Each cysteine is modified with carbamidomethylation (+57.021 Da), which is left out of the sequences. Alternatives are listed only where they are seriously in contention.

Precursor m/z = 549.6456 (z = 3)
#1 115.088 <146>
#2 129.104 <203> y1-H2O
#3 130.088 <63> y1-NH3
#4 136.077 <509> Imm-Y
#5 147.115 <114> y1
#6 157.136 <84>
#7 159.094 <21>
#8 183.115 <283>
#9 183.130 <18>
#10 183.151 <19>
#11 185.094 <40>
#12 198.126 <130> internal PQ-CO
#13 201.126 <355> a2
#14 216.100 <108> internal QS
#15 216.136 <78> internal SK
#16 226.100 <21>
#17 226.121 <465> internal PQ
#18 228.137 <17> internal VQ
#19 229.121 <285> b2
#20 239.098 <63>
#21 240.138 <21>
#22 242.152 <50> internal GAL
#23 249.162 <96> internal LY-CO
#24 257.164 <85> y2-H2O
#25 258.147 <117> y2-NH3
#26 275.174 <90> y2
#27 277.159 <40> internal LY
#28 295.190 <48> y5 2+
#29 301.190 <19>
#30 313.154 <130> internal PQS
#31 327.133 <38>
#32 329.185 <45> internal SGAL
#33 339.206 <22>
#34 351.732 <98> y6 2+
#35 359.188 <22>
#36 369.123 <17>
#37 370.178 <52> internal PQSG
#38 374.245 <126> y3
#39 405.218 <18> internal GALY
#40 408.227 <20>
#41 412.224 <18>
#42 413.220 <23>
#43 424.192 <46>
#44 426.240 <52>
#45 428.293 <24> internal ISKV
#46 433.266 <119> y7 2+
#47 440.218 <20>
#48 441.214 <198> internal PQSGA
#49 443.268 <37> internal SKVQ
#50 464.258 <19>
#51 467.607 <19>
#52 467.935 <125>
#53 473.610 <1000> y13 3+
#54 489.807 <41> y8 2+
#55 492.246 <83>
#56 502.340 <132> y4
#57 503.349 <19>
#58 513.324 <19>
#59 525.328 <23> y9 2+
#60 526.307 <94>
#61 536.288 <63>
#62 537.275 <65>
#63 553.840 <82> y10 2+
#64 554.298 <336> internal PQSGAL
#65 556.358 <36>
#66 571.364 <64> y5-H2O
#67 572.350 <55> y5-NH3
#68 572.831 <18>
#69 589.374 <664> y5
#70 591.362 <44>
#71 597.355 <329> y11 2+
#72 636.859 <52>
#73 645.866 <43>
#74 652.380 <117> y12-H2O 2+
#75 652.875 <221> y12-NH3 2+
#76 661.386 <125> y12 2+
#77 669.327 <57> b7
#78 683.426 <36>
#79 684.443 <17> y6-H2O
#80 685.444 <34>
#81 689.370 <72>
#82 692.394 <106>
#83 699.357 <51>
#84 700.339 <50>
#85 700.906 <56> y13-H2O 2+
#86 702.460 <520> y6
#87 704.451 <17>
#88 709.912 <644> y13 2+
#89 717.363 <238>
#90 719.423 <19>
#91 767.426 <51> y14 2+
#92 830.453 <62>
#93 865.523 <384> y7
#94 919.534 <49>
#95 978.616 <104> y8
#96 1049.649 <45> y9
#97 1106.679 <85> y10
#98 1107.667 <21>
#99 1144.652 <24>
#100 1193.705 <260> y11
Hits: {"LDPQSGALYISKVQK": 0.99}
Modifications: none | Calculated mass: 1645.9039 Da | Explained intensity: 79% | Bonds covered: 14 of 14 | From protein: CD48 antigen (CD48, P09326) | Protein positions: 87-101 | Taxon: Homo sapiens | Observed mass: 1645.915 Da | Order not shown by the fragments: none

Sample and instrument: Sample origin: Homo sapiens. Digested with trypsin. Tandem mass spectra were obtained by HCD.